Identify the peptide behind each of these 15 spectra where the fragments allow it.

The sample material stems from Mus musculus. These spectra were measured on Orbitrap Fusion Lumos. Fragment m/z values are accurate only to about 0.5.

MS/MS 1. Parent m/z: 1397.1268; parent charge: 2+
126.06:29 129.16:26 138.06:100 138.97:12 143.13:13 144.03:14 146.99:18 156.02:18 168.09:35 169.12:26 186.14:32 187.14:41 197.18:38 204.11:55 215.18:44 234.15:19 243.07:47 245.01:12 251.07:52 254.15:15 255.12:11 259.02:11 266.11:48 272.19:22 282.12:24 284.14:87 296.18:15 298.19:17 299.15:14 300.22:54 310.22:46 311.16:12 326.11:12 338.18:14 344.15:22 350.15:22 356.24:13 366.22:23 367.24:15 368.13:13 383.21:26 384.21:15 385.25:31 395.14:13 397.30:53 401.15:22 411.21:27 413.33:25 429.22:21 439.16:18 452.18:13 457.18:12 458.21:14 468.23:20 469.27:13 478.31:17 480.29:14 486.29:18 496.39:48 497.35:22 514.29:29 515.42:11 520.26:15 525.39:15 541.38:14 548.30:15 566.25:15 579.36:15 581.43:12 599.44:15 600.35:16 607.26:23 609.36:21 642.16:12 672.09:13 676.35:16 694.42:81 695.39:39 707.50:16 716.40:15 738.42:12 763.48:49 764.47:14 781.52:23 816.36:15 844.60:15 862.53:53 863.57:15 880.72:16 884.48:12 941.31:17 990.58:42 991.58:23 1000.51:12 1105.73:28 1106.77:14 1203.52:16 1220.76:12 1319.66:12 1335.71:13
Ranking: not identified

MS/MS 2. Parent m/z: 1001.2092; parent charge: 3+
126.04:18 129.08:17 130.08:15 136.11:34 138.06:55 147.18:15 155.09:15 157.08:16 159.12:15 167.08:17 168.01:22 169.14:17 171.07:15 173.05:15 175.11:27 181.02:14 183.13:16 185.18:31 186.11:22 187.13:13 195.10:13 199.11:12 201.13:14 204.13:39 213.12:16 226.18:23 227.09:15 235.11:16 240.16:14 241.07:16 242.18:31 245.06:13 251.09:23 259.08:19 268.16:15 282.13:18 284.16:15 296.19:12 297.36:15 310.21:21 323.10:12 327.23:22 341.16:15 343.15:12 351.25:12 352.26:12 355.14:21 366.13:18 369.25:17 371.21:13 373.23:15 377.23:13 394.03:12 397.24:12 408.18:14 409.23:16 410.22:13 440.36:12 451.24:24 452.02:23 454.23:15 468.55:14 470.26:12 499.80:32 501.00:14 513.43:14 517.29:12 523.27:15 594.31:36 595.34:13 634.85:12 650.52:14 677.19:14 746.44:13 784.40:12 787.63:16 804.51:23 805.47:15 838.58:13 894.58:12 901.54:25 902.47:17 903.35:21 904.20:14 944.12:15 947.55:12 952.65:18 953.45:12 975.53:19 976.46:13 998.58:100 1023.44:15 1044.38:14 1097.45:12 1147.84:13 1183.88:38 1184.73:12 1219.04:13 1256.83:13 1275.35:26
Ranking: unidentified

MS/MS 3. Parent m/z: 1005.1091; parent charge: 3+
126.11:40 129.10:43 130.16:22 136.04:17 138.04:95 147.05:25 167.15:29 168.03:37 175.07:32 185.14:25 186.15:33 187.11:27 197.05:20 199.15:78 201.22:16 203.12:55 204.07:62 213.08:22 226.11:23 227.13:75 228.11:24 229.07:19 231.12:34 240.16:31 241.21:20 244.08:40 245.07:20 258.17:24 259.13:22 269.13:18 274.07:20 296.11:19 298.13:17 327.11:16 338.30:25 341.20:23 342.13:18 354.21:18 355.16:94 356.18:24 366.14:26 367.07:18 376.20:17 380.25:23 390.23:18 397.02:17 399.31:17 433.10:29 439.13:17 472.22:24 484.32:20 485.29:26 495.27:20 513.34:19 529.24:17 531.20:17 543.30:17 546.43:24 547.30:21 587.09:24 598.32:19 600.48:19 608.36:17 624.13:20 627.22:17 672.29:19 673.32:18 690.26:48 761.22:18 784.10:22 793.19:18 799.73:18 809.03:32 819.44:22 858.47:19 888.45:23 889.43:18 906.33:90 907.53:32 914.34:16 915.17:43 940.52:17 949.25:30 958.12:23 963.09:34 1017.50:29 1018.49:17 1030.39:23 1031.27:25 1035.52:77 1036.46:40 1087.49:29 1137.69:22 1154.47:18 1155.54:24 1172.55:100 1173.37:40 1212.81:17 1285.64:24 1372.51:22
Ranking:
  TEPEQGTLYS[+79.9663]PEQTSLHESEGSLGNSR (0.80)
  TEPEQGT[+79.9663]LYSPEQTSLHESEGSLGNSR (0.10)
Peak labels, taking the likeliest candidate: 175.07 y1, 376.20 y3, 433.10 y4, 546.43 y5, 690.26 y7, 819.44 y8, 906.33 y9, 1035.52 y10, 1172.55 y11, 1285.64 y12, 1372.51 y13, 914.34 y17^2, 231.12 b2, 672.29 y7-18, 888.45 y9-18, 1017.50 y10-18, 1137.69 y21-98^2, 213.08 b2-18, 439.13 b4-18, 203.12 a2, 136.04 imm. Y, 1018.49 y10-18 iso1, 1036.46 y10 iso1, 1173.37 y11 iso1

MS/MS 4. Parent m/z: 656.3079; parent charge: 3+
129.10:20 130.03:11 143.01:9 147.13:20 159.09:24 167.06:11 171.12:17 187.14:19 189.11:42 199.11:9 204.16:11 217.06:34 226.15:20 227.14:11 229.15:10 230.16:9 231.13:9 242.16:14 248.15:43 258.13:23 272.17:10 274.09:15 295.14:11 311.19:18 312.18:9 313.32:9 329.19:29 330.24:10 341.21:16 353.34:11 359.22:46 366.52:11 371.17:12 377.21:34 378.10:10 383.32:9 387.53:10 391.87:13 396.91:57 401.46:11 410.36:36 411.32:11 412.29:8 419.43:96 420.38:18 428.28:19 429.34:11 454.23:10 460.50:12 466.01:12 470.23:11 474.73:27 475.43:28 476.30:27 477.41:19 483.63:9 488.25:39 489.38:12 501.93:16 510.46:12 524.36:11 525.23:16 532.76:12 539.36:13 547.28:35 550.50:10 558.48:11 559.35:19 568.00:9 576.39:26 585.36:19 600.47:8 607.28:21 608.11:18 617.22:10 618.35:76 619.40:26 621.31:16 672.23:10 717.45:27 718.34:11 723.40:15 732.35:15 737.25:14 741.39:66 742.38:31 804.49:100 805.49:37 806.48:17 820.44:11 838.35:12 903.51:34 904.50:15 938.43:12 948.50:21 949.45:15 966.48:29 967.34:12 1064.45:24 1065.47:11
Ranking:
  SEDRPSS[+79.9663]PQVSVAAVETK (0.90)
  SEDRPS[+79.9663]SPQVSVAAVETK (0.05)
Elemental formula: C78H132N23O34P | Theoretical neutral mass: 1965.9045 Da | Error: -1.3 ppm | Order not shown by the fragments: S1-E2, D3-R4, S7-Q9
Peak labels, taking the likeliest candidate: 147.13 y1, 248.15 y2, 377.21 y3, 476.30 y4, 547.28 y5, 618.35 y6, 717.45 y7, 804.49 y8, 903.51 y9, 217.06 b2, 488.25 b4, 585.36 b5, 672.23 b6, 1064.45 b9, 532.76 b9^2, 129.10 y1-18, 231.13 y2-17, 199.11 b2-18, 470.23 b4-18, 741.39 b7-98, 371.17 b7-98^2, 838.35 b8-98, 966.48 b9-98, 189.11 a2, 359.22 y7^2 or y3-18, 378.10 y3 iso1, 489.38 b4 iso1, 619.40 y6 iso1, 718.34 y7 iso1, 742.38 b7-98 iso1, 805.49 y8 iso1, 904.50 y9 iso1, 967.34 b9-98 iso1

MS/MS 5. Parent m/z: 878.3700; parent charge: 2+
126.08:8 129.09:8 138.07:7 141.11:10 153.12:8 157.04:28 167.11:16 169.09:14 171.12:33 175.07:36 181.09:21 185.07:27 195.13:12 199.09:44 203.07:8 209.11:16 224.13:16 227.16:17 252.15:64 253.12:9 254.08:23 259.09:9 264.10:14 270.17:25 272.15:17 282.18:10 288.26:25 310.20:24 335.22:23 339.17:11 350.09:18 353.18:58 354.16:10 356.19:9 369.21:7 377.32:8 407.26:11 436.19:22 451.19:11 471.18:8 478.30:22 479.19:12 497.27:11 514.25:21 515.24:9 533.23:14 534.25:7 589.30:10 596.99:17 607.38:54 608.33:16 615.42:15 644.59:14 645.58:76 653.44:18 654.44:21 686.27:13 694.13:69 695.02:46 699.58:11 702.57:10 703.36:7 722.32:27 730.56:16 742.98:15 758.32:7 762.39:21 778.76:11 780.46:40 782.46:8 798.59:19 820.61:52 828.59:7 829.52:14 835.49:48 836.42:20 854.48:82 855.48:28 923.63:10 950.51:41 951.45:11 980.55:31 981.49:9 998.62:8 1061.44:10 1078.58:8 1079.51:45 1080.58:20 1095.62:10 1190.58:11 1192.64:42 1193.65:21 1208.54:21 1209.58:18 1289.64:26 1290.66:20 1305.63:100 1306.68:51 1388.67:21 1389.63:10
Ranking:
  TPAT[+79.9663]PEEDLDETTTR (0.98)
Elemental formula: C68H111N18O34P | Theoretical neutral mass: 1754.7248 Da | Error: +0.4 ppm | Order not shown by the fragments: T1-P2
Peak labels: 175.07 y1, 377.32 y3, 478.30 y4, 607.38 y5, 722.32 y6, 835.49 y7, 950.51 y8, 1079.51 y9, 1208.54 y10, 1305.63 y11, 653.44 y11^2, 199.09 b2, 270.17 b3, 451.19 b4, 157.04 y1-18, 589.30 y5-18, 1190.58 y10-18, 1388.67 y12-98, 730.56 y13-98^2, 181.09 b2-18, 252.15 b3-18, 353.18 b4-98, 171.12 a2, 829.52 precursor-98^2, 354.16 b4-98 iso1, 608.33 y5 iso1, 836.42 y7 iso1, 951.45 y8 iso1, 1080.58 y9 iso1, 1209.58 y10 iso1, 1306.68 y11 iso1, 1389.63 y12-98 iso1

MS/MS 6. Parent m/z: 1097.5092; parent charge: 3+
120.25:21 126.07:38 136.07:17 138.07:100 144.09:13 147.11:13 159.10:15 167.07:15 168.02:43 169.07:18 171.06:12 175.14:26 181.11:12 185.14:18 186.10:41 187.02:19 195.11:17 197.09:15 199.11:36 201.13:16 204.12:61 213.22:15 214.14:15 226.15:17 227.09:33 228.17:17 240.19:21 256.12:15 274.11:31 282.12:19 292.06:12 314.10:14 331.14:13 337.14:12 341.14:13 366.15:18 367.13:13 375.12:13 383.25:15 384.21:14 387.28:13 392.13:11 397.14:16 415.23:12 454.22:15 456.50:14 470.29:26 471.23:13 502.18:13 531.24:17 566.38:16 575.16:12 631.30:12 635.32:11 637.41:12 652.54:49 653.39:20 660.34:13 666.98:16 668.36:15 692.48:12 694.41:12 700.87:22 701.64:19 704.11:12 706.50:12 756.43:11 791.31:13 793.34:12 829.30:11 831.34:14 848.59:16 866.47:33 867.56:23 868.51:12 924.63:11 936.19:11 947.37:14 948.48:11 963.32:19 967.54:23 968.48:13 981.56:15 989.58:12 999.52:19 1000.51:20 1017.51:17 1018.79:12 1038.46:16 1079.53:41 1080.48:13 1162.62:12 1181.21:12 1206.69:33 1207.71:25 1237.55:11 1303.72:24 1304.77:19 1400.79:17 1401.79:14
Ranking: no reliable match

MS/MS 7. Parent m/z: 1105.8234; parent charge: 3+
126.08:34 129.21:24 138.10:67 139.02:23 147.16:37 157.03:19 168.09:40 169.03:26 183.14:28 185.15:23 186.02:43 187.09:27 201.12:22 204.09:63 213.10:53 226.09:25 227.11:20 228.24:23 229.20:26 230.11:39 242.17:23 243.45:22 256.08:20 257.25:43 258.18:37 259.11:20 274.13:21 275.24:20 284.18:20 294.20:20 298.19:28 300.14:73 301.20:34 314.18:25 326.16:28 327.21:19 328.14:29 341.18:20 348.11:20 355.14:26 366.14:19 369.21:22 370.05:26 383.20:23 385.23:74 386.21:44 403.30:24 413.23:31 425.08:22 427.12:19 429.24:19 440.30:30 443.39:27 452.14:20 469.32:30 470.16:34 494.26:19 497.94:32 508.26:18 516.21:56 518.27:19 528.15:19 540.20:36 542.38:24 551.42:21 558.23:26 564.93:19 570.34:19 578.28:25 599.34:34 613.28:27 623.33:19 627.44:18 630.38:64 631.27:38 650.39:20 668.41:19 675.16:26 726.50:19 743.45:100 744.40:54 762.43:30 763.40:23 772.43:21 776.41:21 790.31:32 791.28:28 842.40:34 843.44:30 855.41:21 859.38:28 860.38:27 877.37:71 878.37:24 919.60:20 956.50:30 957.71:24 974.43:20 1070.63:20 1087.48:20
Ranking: no reliable match

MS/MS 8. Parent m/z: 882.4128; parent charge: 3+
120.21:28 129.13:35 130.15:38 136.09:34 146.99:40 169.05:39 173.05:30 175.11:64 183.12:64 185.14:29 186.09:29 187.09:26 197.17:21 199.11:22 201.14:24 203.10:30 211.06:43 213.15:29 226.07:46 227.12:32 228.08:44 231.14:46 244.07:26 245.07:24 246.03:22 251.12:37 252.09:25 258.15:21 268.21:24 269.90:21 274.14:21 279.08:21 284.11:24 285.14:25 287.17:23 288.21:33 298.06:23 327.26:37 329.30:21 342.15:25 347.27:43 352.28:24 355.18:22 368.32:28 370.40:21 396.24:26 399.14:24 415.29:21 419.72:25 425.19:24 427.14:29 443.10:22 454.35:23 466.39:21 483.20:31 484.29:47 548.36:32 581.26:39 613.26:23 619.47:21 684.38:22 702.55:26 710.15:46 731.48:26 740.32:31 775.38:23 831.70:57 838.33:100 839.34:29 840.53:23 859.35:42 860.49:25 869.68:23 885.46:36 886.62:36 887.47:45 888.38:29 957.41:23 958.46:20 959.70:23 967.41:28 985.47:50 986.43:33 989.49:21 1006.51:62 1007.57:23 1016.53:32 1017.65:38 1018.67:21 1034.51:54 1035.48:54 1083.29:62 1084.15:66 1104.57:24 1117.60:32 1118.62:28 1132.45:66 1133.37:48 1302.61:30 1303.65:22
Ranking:
  RAS[+79.9663]ADEQFFPLGQTMSNSLHSIK at M+1 (0.99)
Elemental formula: C111H175N32O39PS | Theoretical neutral mass: 2643.2153 Da | Order not shown by the fragments: R1-A2, S3-D5, P10-L11, G12-Q13, S16-N17, S18-L19, S21-I22
Peak labels: 146.99 y1, 347.27 y3, 484.29 y4, 684.38 y6, 885.46 y8, 1016.53 y9, 1117.60 y10, 1302.61 y12, 228.08 b2, 581.26 b5, 710.15 b6, 838.33 b7, 419.72 b7^2, 985.47 b8, 1132.45 b9, 329.30 y3-18, 368.32 b4-98, 483.20 b5-98, 740.32 b7-98, 887.47 b8-98, 967.41 b8-18, 1034.51 b9-98, 831.70 b15-98^2, 957.41 a8, 129.13 a1 or y1-18, 120.21 imm. F, 839.34 b7 iso1, 888.38 b8-98 iso1, 986.43 b8 iso1, 1118.62 y10 iso1, 1133.37 b9 iso1, 1303.65 y12 iso1

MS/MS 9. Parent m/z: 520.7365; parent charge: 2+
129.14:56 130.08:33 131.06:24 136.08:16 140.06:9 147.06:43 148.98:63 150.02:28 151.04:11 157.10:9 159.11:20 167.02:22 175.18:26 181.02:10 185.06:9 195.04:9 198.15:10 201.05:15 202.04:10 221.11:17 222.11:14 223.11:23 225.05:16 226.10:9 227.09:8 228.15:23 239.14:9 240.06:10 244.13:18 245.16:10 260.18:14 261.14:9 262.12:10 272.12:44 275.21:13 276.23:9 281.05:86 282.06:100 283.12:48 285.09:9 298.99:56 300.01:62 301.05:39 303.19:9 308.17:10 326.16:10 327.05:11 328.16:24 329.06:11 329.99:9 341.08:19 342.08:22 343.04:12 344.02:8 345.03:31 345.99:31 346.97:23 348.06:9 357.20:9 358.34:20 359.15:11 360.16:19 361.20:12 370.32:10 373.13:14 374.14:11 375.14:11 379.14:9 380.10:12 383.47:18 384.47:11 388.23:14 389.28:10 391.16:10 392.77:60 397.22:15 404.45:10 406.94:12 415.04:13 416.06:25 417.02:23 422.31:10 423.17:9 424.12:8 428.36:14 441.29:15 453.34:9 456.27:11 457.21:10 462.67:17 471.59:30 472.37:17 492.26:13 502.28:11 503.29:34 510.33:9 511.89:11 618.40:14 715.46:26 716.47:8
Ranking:
  SAS[+79.9663]PDDIKK (0.98)
Elemental formula: C40H70N11O19P | Theoretical neutral mass: 1039.4587 Da | Error: -0.2 ppm | Order not shown by the fragments: S1-A2
Peak labels: 147.06 y1, 275.21 y2, 388.23 y3, 503.29 y4, 618.40 y5, 715.46 y6, 159.11 b2, 326.16 b3, 129.14 y1-18, 392.77 y7-98^2, 228.15 b3-98, 471.59 precursor-98^2, 511.89 precursor-18^2, 716.47 y6 iso1

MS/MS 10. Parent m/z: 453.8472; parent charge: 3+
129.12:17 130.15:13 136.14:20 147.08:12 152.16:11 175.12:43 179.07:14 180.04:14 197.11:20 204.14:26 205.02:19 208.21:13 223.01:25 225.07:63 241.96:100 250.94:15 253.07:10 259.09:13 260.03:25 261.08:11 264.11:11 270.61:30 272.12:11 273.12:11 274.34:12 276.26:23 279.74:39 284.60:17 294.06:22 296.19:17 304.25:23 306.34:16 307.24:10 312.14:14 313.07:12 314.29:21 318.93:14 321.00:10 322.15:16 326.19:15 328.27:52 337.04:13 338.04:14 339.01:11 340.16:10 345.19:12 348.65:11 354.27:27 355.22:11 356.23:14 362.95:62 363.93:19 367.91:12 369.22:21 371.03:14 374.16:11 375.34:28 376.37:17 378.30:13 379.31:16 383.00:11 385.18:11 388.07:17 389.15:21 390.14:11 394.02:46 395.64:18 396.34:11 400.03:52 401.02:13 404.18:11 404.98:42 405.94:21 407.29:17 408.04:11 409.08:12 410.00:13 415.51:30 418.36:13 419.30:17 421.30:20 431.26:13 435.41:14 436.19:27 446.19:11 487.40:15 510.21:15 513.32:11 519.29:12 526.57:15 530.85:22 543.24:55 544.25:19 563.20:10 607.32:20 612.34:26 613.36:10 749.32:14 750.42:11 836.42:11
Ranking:
  HSHSHS[+79.9663]PM[+15.9949]STR (0.85)
  HSHS[+79.9663]HSPM[+15.9949]STR (0.10)
Elemental formula: C50H79N20O21PS | Theoretical neutral mass: 1358.5187 Da | Error: +0.8 ppm | Order not shown by the fragments: H1-S2, H3-S6
Peak labels, taking the likeliest candidate: 175.12 y1, 276.26 y2, 362.95 y3, 510.21 y4, 607.32 y5, 304.25 y5^2, 225.07 b2, 328.27 b6-98^2, 197.11 a2, 363.93 y3 iso1

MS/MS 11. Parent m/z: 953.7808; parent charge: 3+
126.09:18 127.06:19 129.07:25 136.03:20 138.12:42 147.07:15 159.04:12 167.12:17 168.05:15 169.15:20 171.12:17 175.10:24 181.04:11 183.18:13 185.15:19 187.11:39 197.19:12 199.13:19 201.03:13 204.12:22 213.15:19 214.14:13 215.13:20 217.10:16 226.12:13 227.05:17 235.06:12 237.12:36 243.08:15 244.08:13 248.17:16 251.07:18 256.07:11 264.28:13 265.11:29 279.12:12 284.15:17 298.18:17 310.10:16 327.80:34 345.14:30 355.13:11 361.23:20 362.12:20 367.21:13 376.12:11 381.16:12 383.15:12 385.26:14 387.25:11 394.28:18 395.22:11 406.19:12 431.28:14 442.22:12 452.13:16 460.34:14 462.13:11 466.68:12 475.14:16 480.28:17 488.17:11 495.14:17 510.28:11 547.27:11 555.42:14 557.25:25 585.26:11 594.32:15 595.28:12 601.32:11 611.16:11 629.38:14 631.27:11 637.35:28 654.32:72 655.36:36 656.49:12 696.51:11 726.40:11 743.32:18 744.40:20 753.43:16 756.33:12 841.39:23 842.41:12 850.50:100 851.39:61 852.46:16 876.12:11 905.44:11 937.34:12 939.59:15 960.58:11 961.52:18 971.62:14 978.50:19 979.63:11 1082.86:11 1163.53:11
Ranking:
  TYETPPPS[+79.9663]PGLDPTFSNQPVPPDAVR (0.65)
  TYETPPPSPGLDPT[+79.9663]FSNQPVPPDAVR (0.15)
  TYETPPPSPGLDPTFS[+79.9663]NQPVPPDAVR (0.15)
  TYET[+79.9663]PPPSPGLDPTFSNQPVPPDAVR (0.05)
Peak labels, taking the likeliest candidate: 175.10 y1, 345.14 y3, 460.34 y4, 557.25 y5, 654.32 y6, 327.80 y6^2, 753.43 y7, 850.50 y8, 978.50 y9, 905.44 y17^2, 265.11 b2, 495.14 b4, 442.22 y4-18, 637.35 y6-17, 961.52 y9-17, 376.12 b3-18, 237.12 a2, 136.03 imm. Y, 655.36 y6 iso1, 851.39 y8 iso1, 979.63 y9 iso1

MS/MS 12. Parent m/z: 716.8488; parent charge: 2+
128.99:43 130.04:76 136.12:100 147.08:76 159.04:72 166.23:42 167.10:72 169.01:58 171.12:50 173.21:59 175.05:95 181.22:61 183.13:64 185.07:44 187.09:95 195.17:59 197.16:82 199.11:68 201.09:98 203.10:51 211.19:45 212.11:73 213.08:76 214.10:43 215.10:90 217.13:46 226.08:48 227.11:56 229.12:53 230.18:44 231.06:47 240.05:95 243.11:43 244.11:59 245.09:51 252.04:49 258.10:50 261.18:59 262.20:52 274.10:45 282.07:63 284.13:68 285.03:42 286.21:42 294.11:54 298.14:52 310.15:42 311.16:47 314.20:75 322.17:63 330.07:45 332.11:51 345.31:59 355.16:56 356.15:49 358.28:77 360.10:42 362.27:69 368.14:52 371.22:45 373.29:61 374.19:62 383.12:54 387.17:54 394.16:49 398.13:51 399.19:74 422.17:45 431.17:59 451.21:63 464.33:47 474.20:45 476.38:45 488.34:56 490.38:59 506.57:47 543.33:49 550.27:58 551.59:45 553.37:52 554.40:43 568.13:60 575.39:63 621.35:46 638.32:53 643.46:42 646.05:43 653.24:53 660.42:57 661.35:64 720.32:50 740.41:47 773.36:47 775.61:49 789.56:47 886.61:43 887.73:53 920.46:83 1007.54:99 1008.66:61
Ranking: no confident match

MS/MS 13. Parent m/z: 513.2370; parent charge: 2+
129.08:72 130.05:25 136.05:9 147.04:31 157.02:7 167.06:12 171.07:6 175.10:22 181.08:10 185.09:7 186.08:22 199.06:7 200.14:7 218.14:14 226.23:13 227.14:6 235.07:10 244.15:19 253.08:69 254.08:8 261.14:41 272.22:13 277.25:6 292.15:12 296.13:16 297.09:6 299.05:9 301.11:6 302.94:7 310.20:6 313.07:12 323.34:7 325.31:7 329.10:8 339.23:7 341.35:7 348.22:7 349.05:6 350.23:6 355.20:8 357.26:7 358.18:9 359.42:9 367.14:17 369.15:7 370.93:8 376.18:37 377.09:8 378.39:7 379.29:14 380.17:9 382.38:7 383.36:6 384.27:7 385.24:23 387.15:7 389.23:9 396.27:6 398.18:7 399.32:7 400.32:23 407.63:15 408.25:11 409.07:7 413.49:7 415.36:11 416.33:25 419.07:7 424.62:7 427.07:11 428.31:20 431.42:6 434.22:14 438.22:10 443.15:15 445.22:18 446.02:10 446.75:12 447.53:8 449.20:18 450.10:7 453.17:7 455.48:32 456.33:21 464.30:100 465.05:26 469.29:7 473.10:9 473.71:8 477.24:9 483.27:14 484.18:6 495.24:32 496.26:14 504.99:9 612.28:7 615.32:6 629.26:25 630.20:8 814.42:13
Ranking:
  LGKDS[+79.9663]PSNK (0.99)
Elemental formula: C39H69N12O18P | Theoretical neutral mass: 1024.4590 Da | Error: +0.4 ppm | Order not shown by the fragments: L1-G2
Peak labels: 147.04 y1, 261.14 y2, 348.22 y3, 445.22 y4, 612.28 y5, 171.07 b2, 299.05 b3, 129.08 y1-18, 244.15 y2-17, 629.26 y6-98, 814.42 y8-98, 396.27 b4-18, 483.27 b5-98, 428.31 y7^2 or y4-17, 464.30 precursor-98^2, 484.18 b5-98 iso1, 630.20 y6-98 iso1

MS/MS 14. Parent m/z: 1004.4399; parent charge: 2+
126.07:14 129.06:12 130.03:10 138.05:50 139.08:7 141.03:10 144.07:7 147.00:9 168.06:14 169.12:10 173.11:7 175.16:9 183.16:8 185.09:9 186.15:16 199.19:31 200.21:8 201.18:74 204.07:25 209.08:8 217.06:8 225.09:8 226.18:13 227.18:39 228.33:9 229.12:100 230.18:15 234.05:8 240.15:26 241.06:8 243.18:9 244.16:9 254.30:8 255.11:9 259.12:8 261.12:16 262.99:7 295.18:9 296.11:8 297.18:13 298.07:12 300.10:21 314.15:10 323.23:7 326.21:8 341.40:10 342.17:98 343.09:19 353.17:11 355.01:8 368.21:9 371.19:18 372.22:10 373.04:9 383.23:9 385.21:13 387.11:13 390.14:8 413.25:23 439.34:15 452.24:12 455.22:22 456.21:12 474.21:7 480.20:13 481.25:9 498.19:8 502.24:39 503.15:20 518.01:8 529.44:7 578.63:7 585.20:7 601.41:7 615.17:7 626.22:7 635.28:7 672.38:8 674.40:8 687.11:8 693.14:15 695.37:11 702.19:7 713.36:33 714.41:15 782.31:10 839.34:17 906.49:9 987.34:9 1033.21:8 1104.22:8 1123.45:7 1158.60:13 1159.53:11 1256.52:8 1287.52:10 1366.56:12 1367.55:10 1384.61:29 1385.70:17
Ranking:
  DIILAPESCEGS[+79.9663]PSSAHSK (0.95)
Elemental formula: C80H131N22O34PS | Theoretical neutral mass: 2006.8656 Da | Error: -0.2 ppm | Order not shown by the fragments: D1-I2, A5-E7, C9-S12, P13-S14, S15-A16
Peak labels: 147.00 y1, 234.05 y2, 371.19 y3, 529.44 y5, 713.36 y7, 585.20 y11^2, 1256.52 y12, 229.12 b2, 342.17 b3, 455.22 b4, 129.06 y1-18, 217.06 y2-17, 353.17 y3-18, 695.37 y7-18, 782.31 y8-98, 1287.52 y13-98, 1384.61 y14-98, 201.18 a2, 314.15 a3, 498.19 a5, 839.34 y9-98 or b8, 714.41 y7 iso1, 1385.70 y14-98 iso1

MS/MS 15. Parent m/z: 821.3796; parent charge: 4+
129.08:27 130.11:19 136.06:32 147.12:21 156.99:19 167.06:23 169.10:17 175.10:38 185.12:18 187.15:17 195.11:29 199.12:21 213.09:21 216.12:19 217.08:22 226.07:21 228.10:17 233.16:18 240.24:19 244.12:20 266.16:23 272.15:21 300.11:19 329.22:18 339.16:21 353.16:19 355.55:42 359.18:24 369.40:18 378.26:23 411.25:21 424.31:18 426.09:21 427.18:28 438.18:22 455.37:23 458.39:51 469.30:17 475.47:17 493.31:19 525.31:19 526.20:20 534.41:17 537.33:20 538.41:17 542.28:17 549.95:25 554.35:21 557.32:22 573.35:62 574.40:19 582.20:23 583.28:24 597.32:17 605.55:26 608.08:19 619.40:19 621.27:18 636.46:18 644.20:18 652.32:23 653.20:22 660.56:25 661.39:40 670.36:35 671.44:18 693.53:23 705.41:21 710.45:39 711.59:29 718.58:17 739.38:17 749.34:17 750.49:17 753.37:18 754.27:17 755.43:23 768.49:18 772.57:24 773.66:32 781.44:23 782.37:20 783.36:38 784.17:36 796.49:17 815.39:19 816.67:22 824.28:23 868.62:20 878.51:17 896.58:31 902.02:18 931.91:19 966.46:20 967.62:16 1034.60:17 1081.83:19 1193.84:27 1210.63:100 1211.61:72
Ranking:
  LFGHSQLLQS[+79.9663]DDDVGDHQPFANAHDVLAR (0.99)
Elemental formula: C139H209N42O49P | Theoretical neutral mass: 3281.4891 Da | Error: +0.1 ppm | Order not shown by the fragments: L1-S5, Q9-Q18, P19-F20, A21-N22, L27-A28
Peak labels: 175.10 y1, 359.18 y3, 458.39 y4, 573.35 y5, 710.45 y6, 781.44 y7, 966.46 y9, 1210.63 y11, 542.28 b5, 670.36 b6, 783.36 b7, 896.58 b8, 652.32 b6-18, 233.16 a2, 755.43 a7, 228.10 b4^2 or y2-18, 878.51 b8-18 or y8-17, 574.40 y5 iso1, 671.44 b6 iso1, 1211.61 y11 iso1